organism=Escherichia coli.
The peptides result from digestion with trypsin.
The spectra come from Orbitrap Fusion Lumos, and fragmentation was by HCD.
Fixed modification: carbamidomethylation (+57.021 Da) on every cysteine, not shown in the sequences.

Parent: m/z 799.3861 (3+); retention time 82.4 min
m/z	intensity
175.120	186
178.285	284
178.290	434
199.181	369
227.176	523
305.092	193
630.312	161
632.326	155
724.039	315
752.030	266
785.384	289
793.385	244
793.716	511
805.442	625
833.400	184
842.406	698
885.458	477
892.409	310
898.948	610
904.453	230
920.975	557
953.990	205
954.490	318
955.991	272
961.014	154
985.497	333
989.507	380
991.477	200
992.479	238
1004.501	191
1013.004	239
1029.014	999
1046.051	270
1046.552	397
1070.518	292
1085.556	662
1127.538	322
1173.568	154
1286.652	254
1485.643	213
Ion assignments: y1 +R = 175.120, y9 = 1004.501, y13(2+) = 785.384, y14(2+) +N = 842.406, y15(2+) +L = 898.948, y17(2+) +DL = 1013.004, y18(2+) +D = 1070.518, y19(2+) +N = 1127.538, y19(3+) = 752.030, y14-H2O(2+) = 833.400, precursor-H2O(3+) = 793.385, precursor-NH3(3+) = 793.716
Call: AANDDLLNSFW(diox)LLDSEKGEAR
Confidence: speculative, 35%
Measured neutral mass: 2395.136 Da